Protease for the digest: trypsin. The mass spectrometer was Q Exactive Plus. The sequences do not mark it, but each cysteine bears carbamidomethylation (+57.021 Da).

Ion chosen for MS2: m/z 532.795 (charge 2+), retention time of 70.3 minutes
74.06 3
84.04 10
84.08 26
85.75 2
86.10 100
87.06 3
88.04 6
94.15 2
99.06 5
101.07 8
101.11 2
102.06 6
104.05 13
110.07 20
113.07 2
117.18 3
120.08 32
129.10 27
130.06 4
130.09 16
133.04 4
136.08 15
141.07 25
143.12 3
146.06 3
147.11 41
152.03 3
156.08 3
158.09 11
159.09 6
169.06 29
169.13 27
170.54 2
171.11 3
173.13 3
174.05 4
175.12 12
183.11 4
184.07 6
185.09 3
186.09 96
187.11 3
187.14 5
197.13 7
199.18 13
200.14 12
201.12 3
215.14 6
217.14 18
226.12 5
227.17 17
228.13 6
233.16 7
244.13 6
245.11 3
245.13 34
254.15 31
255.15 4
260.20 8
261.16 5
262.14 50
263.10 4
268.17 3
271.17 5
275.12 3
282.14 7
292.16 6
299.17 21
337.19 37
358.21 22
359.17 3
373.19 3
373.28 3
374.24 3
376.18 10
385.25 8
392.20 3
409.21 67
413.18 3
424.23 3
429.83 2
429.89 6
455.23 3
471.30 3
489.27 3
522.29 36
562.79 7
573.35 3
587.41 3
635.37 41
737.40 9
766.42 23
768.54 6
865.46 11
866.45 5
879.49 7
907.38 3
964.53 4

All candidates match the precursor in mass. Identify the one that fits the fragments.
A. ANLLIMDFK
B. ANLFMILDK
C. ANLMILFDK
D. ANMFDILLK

Answer: C

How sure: 99%
Fragment matches:
147.11: y1
262.14: y2
409.21: y3
522.29: y4
635.37: y5
766.42: y6
879.49: y7
186.09: b2
299.17: b3
129.10: y1-H2O
130.09: y1-NH3
244.13: y2-H2O
245.11: y2-NH3
169.06: b2-NH3
282.14: b3-NH3
413.18: b4-NH3
158.09: a2
271.17: a3
199.18: int IL-CO
200.14: int NL-CO
217.14: int LM-CO
227.17: int IL
228.13: int NL
233.16: int LF-CO
245.13: int LM
261.16: int LF
263.10: int FD
358.21: int LMI
359.17: int NLM
374.24: int ILF
376.18: int LFD
471.30: int LMIL
489.27: int ILFD
84.08: immonium K-NH3
86.10: immonium L/I
87.06: immonium N
88.04: immonium D
101.11: immonium K
104.05: immonium M
120.08: immonium F